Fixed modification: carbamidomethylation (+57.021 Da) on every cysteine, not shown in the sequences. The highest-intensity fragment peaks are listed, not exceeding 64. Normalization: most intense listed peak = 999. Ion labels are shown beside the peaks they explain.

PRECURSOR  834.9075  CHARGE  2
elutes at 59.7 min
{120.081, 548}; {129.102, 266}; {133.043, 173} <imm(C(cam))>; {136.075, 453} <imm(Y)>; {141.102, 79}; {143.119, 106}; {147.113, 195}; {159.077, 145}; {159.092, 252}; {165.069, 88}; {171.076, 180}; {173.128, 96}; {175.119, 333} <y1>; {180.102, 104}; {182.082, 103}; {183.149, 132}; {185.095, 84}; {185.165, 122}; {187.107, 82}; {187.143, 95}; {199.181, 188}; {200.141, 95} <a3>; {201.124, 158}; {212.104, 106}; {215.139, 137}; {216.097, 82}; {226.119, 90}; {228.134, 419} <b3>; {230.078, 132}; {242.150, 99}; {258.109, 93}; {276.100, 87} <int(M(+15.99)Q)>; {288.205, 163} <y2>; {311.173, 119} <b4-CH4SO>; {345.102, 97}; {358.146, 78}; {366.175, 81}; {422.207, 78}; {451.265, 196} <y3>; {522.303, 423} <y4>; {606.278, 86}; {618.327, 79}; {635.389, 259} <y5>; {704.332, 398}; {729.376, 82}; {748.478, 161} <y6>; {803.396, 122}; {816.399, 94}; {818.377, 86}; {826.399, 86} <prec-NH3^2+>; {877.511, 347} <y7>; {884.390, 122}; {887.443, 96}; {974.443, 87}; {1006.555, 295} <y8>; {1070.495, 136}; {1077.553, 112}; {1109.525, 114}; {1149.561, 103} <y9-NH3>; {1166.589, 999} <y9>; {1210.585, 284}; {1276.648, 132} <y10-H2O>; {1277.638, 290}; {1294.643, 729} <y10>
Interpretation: GGLM(+15.99)QCEELIAYLR
Certainty: high
Modified residues: oxidation on M4
Formula: C71H117N19O23S2
Monoisotopic mass: 1667.8011 Da
Error: -0.4 ppm
Share of listed intensity explained: 47%
Backbone bonds with an ion: 11 of 13
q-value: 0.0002
Order not shown by the fragments: G1-L3

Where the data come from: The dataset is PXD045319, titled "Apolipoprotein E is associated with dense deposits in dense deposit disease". Source organism: Homo sapiens. Conditions of this sample: material: laser-microdissected glomeruli (FFPE kidney biopsy). Protein cleavage by trypsin.